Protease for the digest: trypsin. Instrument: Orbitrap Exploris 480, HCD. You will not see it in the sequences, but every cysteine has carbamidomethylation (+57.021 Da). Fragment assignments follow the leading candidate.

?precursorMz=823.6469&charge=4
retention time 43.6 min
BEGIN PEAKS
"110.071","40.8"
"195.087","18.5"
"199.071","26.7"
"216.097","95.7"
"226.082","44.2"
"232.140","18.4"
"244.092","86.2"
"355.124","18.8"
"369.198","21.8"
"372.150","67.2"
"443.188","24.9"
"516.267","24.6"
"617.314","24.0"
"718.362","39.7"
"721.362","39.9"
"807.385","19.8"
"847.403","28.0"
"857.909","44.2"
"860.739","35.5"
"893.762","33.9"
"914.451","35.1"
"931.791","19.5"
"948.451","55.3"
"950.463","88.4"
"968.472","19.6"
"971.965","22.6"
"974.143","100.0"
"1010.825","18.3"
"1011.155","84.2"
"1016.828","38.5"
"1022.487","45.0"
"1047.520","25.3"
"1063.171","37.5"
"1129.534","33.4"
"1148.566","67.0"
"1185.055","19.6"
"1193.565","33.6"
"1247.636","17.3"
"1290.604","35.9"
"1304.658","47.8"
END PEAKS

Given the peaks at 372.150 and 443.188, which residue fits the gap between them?
The two peaks differ by 71.038; this matches alanine (A), residue mass 71.037.

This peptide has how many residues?
The peptide is 31 residues long.

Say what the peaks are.
- 232.140: y2 +GR
- 369.198: y3 +H
- 516.267: y4 +F
- 617.314: y5 +T
- 718.362: y6 +T
- 847.403: y7 +E
- 948.451: y8 +T
- 1047.520: y9 +V
- 1148.566: y10 +T
- 1247.636: y11 +V
- 1304.658: y12 +G
- 721.362: y13 2+ +H
- 807.385: y15 2+ +GD
- 857.909: y16 2+ +T
- 914.451: y17 2+ +I
- 971.965: y18 2+ +D
- 1022.487: y19 2+ +T
- 1129.534: y21 2+ +DV
- 1193.565: y22 2+ +Q
- 1290.604: y24 2+ +GH
- 860.739: y24 3+
- 893.762: y25 3+ +V
- 950.463: y27 3+ +GL
- 974.143: y28 3+ +A
- 1016.828: y29 3+ +Q
- 244.092: b2 +NE
- 372.150: b3 +Q
- 443.188: b4 +A
- 1185.055: y22-NH3 2+
- 226.082: b2-H2O
- 355.124: b3-NH3
- 216.097: a2
- 195.087: internal-GH
- 110.071: H immonium

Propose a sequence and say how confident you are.
NEQAGLVGHQDVTDITGDHGVTVTETTFHGR, probability 99%